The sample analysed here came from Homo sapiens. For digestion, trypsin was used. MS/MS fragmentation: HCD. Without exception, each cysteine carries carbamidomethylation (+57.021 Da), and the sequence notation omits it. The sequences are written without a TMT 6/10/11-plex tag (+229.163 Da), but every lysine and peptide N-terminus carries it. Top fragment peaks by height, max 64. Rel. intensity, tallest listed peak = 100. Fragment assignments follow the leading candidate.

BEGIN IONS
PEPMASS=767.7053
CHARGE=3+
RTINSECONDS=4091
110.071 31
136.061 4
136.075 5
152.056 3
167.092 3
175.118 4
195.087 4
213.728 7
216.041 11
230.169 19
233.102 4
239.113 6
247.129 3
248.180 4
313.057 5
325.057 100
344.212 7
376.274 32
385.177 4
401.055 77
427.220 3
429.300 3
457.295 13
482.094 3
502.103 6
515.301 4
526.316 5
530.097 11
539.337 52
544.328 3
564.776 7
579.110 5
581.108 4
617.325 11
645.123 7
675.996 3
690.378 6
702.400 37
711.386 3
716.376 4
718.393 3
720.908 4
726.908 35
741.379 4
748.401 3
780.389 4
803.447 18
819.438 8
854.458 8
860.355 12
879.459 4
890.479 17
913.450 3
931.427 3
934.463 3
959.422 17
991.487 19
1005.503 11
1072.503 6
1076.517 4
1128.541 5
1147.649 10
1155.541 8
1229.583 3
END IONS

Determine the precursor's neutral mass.
It is 2300.094 Da, since (m/z − 1.00728) × 3 gives that value.

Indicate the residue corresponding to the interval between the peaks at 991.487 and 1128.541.
A residue mass of 137.059, that of histidine (H), matches the observed gap of 137.054.

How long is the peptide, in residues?
15 residues.

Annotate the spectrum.
y4+: 748.401
y5+ +A: 819.438
y6+ +D: 934.463
y7+ +G: 991.487
y8+ +H: 1128.541
y8++: 564.776
y9+ +T: 1229.583
b1+ +N: 344.212
b2+ +I: 457.295
b3+ +C: 617.325
b4+ +Y(ph): 860.355
b5+ +V: 959.422
b6+ +I: 1072.503
b7-H2O+: 1155.541
a2+: 429.300
a5+: 931.427
DAK internal: 544.328
imm(H): 110.071
imm(Y): 136.075
imm(Y(ph)): 216.041
tag ion: 230.169

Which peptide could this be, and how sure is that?
NICY(ph)VITHGDAKDQE [firm, 99%]

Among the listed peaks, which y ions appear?
y4, y5, y6, y7, y8 and y9.